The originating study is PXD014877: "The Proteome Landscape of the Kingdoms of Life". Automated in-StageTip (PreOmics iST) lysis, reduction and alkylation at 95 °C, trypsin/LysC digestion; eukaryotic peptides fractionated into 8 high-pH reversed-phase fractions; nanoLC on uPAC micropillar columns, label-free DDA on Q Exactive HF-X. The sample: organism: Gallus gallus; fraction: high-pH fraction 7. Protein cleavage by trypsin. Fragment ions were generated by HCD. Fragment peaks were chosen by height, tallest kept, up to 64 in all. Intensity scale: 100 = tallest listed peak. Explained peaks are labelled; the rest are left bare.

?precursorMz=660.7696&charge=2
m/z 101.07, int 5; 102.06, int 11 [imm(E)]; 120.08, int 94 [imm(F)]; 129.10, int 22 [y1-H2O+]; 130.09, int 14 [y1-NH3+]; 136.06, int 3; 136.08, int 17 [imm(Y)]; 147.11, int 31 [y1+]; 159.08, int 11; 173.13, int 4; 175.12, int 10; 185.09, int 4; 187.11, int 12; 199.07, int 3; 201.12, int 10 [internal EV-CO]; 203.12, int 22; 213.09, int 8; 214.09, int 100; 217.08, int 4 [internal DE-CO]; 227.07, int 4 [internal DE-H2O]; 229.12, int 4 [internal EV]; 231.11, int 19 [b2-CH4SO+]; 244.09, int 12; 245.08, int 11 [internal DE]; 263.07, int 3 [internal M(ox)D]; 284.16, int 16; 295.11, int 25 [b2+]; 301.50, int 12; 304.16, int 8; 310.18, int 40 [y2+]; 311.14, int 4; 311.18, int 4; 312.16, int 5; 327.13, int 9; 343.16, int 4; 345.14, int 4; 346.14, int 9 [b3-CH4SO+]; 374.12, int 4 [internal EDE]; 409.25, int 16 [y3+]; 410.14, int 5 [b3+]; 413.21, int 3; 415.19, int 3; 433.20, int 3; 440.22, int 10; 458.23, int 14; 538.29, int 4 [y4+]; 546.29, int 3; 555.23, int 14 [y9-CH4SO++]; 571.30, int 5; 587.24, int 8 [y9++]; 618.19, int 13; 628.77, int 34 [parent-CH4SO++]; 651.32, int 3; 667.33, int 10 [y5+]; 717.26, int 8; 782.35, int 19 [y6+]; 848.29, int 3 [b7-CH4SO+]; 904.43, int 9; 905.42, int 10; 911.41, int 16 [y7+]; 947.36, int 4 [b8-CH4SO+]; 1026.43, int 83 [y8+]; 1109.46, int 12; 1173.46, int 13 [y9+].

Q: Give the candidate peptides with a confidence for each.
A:
* FM(ox)DEDEEVYK: 99%

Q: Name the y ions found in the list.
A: y1, y2, y3, y4, y5, y6, y7, y8 and y9.

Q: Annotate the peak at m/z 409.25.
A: At m/z 409.25 the ion is y3+, which denotes the last 3 residues (VYK), charge 1+.